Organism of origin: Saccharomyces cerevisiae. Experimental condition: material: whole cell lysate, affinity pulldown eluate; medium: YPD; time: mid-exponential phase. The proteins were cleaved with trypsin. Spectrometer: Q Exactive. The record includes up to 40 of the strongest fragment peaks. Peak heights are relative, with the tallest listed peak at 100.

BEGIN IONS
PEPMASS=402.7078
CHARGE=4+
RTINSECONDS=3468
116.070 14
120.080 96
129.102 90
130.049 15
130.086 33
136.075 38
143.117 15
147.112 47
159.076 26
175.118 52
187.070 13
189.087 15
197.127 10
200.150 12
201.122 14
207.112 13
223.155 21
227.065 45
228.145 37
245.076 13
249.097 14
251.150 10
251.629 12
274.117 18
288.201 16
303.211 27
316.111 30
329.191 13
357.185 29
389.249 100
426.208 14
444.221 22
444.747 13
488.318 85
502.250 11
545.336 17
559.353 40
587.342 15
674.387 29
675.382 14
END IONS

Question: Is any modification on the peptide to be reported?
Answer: Modifications to report: none.

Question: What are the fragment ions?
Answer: imm. F (120.080); y1-H2O (129.102); y1-NH3 (130.086); y1 (147.112); a2 (200.150); b2 (228.145); y6+++ (251.150); a3 (329.191); b3 (357.185); b4-H2O (426.208); b4 (444.221); y7++ (444.747)

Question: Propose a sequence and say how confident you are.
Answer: RAESFEHLESFKK (0.90)

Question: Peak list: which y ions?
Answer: y1, y6 and y7.